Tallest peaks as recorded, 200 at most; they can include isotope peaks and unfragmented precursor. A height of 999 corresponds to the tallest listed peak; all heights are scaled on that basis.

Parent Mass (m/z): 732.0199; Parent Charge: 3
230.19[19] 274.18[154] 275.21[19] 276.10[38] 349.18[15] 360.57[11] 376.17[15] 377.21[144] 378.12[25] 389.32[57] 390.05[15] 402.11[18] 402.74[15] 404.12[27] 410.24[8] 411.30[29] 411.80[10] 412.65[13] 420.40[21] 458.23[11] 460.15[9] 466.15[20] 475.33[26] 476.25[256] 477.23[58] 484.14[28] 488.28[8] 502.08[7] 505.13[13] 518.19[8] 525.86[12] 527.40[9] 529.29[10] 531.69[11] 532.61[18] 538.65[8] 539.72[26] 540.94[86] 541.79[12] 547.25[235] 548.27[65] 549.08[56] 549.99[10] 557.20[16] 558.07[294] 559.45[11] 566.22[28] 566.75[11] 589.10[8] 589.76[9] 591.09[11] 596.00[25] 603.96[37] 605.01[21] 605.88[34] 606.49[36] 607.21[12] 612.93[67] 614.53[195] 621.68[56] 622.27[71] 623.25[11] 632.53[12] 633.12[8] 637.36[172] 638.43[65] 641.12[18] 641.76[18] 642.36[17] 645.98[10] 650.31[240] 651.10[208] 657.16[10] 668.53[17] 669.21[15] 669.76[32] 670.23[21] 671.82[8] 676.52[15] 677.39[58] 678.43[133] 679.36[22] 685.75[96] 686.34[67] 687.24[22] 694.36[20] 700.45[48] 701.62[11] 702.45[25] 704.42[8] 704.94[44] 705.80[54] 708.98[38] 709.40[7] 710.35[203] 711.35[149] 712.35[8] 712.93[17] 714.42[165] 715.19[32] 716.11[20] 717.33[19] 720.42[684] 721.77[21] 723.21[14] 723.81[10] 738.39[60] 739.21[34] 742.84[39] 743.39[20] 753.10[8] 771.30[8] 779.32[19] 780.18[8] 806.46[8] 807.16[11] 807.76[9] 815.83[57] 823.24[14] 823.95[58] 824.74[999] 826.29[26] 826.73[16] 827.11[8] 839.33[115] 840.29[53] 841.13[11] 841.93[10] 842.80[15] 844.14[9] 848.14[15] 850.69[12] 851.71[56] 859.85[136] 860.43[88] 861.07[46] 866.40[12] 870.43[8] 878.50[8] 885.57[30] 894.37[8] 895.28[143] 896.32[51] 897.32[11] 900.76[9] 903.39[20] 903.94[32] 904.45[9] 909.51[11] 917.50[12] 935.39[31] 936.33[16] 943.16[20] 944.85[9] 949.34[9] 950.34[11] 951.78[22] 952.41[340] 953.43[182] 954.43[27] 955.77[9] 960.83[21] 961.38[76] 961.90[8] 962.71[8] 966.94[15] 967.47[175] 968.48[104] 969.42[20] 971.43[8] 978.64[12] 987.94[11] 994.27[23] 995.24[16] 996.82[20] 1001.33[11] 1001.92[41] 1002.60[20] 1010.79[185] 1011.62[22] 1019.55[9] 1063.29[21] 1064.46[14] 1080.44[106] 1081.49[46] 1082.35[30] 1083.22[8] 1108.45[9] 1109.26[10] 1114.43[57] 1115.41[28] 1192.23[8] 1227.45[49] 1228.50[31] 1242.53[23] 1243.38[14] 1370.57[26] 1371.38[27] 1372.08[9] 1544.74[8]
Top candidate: [+229.1629]-FPYTTQM[+15.9949]QGANYASDVR
Estimated probability: 99%
Error: +0.7 ppm | Explained intensity: 60% | Bond coverage: 15 of 16 | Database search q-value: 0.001 | Protein match: Phycocyanin, alpha subunit (cpcA, B1X533)
Ion assignments: y2 at 274.18, b1 at 377.21, b1+i at 378.12, y3 at 389.32, y4 at 476.25, y4+i at 477.23, y10(2+) at 540.94, y5 at 547.25, y5+i at 548.27, y11(2+) at 614.53, b3 at 637.36, b3+i at 638.43, b9(2+) at 650.31, y12(2+) at 678.43, b10(2+) at 685.75, y6 at 710.35, b4-H2O or y13-NH3(2+) at 720.42, b4 at 738.39, b4+i at 739.21, b11(2+) at 742.84, b12(2+) at 824.74, b5 at 839.33, b5+i at 840.29, b13(2+) at 859.85, y8 at 895.28, y8+i at 896.32, y9 at 952.41, y9+i at 953.43, b6 at 967.47, b6+i at 968.48, b16(2+) at 1010.79, y10 at 1080.44, y10+i at 1081.49, b7 at 1114.43, b7+i at 1115.41, y11 at 1227.45, y11+i at 1228.50, b8 at 1242.53, b8+i at 1243.38, b10 at 1370.57, b10+i at 1371.38

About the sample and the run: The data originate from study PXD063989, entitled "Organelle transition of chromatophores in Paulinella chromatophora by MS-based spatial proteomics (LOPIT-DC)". Species: Paulinella chromatophora. Conditions of this sample: material: cells; channels: 10 differential centrifugation fractions plus whole cell lysate. Proteolysis: trypsin. Tandem mass spectra were obtained on Orbitrap Fusion Lumos by means of CID fragmentation. Fragment tolerance: 0.5 m/z.